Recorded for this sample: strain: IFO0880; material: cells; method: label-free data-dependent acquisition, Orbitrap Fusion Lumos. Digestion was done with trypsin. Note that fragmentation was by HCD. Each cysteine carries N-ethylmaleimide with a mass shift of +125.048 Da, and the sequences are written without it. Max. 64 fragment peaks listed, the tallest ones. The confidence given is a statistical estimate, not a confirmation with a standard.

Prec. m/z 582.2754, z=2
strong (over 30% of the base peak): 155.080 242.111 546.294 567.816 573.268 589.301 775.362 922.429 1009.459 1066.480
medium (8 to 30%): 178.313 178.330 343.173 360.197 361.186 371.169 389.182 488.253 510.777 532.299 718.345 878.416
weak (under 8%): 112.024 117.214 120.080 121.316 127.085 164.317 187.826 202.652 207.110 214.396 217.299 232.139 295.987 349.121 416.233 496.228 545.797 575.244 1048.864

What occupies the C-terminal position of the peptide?
Arginine [R].

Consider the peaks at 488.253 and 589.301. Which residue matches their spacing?
A difference of 101.048 is observed; it matches threonine (T), residue mass 101.048.

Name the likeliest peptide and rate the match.
* PGSFGETQQGR	0.99

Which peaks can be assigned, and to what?
y2 at 232.139; y3 at 360.197; y4 at 488.253; y5 at 589.301; y6 at 718.345; y7 at 775.362; y8 at 922.429; y9 at 1009.459; y10 at 1066.480; b2 at 155.080; b3 at 242.111; b4 at 389.182; b6 at 575.244; y3-NH3 at 343.173; y9-H2O 2+ at 496.228; b4-H2O at 371.169; a2 at 127.085; a4 at 361.186; parent-H2O 2+ at 573.268; immonium F at 120.080

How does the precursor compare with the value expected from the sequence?
The error is -0.4 ppm relative to the theoretical m/z of 582.2756.

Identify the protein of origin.
NAD dependent oxidoreductase (Rt10032_c08g3437, A0A511KGB8, Rhodotorula toruloides), residues 2 to 12; it is shared, with other genes numbering 2.